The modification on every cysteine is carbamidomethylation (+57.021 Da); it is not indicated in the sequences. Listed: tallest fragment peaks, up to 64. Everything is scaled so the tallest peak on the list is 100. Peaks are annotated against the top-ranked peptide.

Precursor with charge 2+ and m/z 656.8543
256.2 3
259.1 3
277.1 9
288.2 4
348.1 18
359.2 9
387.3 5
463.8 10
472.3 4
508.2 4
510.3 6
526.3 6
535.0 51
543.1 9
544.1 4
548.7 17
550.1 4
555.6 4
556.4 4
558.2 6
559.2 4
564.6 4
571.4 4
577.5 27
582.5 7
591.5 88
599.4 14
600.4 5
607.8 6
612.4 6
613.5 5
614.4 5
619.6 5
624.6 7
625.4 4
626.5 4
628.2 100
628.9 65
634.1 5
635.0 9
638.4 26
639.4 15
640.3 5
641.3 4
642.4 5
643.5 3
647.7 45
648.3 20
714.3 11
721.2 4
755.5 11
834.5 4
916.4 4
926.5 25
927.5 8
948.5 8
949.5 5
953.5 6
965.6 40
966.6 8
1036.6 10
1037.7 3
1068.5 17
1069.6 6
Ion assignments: y6 = 599.4; y7 = 755.5; y9 = 965.6; y10 = 1036.6; b2 = 277.1; b3 = 348.1; b5 = 558.2; b6 = 714.3; b9 = 953.5; b10 = 1068.5; b10^2 = 535.0; b11^2 = 591.5; y9-NH3 = 948.5; b2-H2O = 259.1; p-H2O^2 = 647.7; y6 13C = 600.4; y9-NH3 13C = 949.5; y9 13C = 966.6; y10 13C = 1037.7; b10 13C = 1069.6
Proposed peptide: M(+15.99)EAPLRPAADIL - 99%
PTMs: oxidation on M1; Monoisotopic mass: 1311.6857 Da; Precursor mass error: +6.4 ppm; Explained intensity: 43%; Backbone bonds with an ion: 7 of 11; Measured neutral mass: 1311.694 Da; Residues the ladder does not order: M1-E2, P4-L5, P7-A9

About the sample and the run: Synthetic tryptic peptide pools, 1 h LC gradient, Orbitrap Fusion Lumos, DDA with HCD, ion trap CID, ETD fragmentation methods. Conditions of this sample: run type: standard; material: synthetic tryptic peptide pool. Which fragmentation method? CID. The fragment scans are low resolution (about ±0.5 m/z). These are synthetic peptides, not a digest.